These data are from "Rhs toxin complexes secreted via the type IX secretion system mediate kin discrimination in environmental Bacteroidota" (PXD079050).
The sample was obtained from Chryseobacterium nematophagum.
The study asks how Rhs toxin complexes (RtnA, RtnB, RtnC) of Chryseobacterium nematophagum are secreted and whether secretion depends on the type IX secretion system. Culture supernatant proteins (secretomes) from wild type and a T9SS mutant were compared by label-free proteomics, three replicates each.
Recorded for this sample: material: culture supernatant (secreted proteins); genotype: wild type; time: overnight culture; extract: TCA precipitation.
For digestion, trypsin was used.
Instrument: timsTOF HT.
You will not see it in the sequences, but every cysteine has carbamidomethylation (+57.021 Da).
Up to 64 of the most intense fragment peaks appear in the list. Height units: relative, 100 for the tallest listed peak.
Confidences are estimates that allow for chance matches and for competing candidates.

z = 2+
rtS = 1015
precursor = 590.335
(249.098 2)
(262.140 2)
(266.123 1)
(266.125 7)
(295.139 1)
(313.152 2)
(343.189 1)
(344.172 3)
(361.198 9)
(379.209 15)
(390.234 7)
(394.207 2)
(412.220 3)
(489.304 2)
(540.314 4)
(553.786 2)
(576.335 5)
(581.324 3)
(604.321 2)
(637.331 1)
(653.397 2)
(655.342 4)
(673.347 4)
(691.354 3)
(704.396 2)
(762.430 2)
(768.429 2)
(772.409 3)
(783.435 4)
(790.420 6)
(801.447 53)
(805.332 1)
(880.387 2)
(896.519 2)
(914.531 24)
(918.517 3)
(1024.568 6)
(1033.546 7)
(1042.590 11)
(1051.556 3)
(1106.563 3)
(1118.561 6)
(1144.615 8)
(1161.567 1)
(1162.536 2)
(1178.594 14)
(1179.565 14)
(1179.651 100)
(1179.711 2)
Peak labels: 249.098 (b(2)-NH3), 262.140 (y(2)), 266.125 (b(2)), 295.139 (int PQS-H2O), 313.152 (int PQS), 361.198 (b(3)-H2O), 379.209 (b(3)), 390.234 (y(3)), 412.220 (int PQSV), 489.304 (y(4)), 540.314 (int PQSVK), 576.335 (y(5)), 581.324 (p-H2O++), 604.321 (b(5)), 655.342 (int PQSVKD), 673.347 (b(6)-H2O), 691.354 (b(6)), 704.396 (y(6)), 762.430 (a(7)), 772.409 (b(7)-H2O), 783.435 (y(7)-H2O), 790.420 (b(7)), 801.447 (y(7)), 896.519 (y(8)-H2O), 914.531 (y(8)), 918.517 (b(8)), 1033.546 (b(9)), 1042.590 (y(9)), 1179.651 (p)
Ranked matches:
1) HQIPQSVKDK | 0.90
Calculated monoisotopic mass: 1178.6408 Da | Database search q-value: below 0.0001 | Observed mass: 1178.655 Da | Order not fixed by the main ion series: none